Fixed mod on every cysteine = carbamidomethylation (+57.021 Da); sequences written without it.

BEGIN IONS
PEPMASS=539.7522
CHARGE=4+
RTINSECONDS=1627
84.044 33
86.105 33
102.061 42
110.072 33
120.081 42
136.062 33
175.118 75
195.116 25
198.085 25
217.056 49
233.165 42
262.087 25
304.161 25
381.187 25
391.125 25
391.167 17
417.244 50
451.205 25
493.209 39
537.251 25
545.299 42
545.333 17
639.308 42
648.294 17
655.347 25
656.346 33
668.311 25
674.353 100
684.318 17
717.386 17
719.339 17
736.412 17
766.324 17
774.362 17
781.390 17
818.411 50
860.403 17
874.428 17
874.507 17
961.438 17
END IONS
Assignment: M[+15.9949]NELM[+15.9949]AHHTGQSLEQIER
P(correct): 90%
Modified residues: oxidation on M1 and oxidation on M5
Formula: C87H142N28O32S2
Error: +0.5 ppm
Intensity explained: 40%
Peak annotations: imm(E-H2O) at 84.044 | imm(H) at 110.072 | y1 at 175.118 | b2-CH4SO at 198.085 | b2 at 262.087 | y2 at 304.161 | b3 at 391.125 | y3 at 417.244 | y4 at 545.299 | y5-H2O at 656.346 | y5 at 674.353 | prec³⁺ at 719.339

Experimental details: Phosphoproteomic-style LC-MS/MS runs of what is probably Klebsiella pneumoniae, with peptides enriched by hydroxy acid-modified metal oxide chromatography (HAMMOC). Runs include enriched samples, a precipitate fraction and a magA-labelled sample set, each in duplicate. Peptides were produced with trypsin as the protease.